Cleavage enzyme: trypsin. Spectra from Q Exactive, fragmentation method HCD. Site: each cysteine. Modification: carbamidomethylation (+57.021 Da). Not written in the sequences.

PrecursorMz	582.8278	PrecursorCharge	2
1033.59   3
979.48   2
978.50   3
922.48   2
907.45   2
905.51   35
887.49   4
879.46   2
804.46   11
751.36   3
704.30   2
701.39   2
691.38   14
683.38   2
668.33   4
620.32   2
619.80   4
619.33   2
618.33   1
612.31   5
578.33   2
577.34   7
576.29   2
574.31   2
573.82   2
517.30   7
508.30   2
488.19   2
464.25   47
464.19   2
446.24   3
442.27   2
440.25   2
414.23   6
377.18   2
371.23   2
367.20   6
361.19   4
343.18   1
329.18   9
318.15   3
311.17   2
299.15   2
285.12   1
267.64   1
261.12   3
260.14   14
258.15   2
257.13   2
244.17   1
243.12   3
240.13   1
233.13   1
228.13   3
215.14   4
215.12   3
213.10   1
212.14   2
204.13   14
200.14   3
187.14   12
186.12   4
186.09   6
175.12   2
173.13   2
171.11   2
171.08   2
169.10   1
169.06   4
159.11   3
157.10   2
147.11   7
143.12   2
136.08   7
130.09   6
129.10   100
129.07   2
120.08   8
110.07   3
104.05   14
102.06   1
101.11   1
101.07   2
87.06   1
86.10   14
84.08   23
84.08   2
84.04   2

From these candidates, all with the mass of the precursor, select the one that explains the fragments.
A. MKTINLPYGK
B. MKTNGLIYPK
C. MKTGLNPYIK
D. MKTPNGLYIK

Option A: MKTINLPYGK. Per candidate, the matched b and y ions number 11 for A, 8 for B, 7 for C and 7 for D.

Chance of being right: 99%
What each peak is: y1-H2O at 129.10; y4 at 464.25; y8 at 905.51; Imm-K-NH3 at 84.08; y6 at 691.38; Imm-L/I at 86.10; y2 at 204.13; b2 at 260.14; Imm-M at 104.05; int TI-CO at 187.14; y7 at 804.46; int TIN at 329.18; y9++ at 517.30; y5 at 577.34; y1 at 147.11; Imm-Y at 136.08; y3 at 367.20; y1-NH3 at 130.09; b3 at 361.19; int TI at 215.14; y2-H2O at 186.12; y8-H2O at 887.49; int IN-CO at 200.14; int IN at 228.13; int PYG at 318.15; b2-NH3 at 243.12; int PY at 261.12; y4-H2O at 446.24; precursor-NH3++ at 574.31; y9-H2O++ at 508.30; int TINL at 442.27; precursor-H2O++ at 573.82; int TIN-H2O at 311.17; b3-H2O at 343.18; Imm-N at 87.06; int PY-CO at 233.13; Imm-K at 101.11